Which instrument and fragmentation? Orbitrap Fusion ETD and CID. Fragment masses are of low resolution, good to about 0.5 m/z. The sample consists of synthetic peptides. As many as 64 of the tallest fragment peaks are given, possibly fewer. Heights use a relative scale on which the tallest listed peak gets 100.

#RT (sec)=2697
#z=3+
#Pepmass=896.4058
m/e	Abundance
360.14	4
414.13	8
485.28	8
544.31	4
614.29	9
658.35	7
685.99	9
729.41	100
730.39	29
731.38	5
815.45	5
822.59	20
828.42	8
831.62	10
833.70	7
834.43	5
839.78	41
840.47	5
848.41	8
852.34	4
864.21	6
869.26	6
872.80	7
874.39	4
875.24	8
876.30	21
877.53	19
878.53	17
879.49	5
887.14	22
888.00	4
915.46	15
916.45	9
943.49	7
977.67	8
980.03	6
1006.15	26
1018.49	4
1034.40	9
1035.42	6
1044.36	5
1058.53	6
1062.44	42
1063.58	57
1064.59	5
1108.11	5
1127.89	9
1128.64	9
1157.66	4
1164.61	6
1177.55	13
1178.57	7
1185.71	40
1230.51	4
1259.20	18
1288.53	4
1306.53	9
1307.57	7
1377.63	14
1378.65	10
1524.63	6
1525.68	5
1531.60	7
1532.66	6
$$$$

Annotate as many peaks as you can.
360.14 y3 +GQR, 544.31 y5 +AL, 658.35 y6 +N, 729.41 y7 +A, 828.42 y8 +V, 943.49 y9 +D, 1058.53 y10 +D, 1157.66 y11 +V, 685.99 y13++ +GR, 822.59 y15++ +WS, 915.46 y16++ +W, 1044.36 b8, 1230.51 b9 +W, 815.45 b13++, 872.80 b14++ +D, 1108.11 b19++, 1164.61 b20++ +L, 1063.58 b18-H2O++, 730.39 y7 iso1

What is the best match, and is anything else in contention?
* MDEDGYFWWSGRVDDVANALGQR (firm)

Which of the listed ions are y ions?
y3, y5, y6, y7, y8, y9, y10, y11, y13, y15 and y16.